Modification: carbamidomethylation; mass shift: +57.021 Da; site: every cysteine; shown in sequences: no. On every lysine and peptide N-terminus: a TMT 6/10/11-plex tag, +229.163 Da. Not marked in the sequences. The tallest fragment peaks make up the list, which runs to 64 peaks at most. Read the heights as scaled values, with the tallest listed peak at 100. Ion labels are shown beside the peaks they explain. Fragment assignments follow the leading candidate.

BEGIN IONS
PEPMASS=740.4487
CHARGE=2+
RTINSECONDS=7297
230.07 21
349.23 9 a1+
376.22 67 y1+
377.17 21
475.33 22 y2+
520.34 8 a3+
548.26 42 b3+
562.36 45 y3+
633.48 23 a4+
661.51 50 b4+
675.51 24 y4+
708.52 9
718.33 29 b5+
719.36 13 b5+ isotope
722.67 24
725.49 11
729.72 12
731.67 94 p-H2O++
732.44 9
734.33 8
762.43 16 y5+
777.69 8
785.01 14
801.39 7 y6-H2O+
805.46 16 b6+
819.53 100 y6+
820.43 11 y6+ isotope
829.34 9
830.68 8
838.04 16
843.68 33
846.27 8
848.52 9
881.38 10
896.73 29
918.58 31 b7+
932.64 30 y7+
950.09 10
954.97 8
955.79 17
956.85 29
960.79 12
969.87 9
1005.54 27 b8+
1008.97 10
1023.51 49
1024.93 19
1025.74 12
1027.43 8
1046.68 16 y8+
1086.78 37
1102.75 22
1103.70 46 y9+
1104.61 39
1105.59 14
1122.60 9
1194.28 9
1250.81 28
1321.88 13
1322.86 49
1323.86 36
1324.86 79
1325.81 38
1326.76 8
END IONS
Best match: FGNIGSLSVK [0.99]
Mods: only the fixed ones; Molecular formula: C62[13C]8H116N14[15N]2O18; Share of listed intensity explained: 47%; Taxon: Homo sapiens; Order not fixed by the main ion series: none

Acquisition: The sample originates from Homo sapiens. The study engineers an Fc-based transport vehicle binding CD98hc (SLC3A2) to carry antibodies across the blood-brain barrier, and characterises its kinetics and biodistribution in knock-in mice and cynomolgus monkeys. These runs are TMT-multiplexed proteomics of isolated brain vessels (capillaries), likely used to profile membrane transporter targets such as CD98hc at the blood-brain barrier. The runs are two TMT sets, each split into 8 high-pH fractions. Digestion was done with trypsin. Precursors were fragmented using CID; instrument: Orbitrap Fusion. MS2 resolution: low (0.5 m/z tolerance).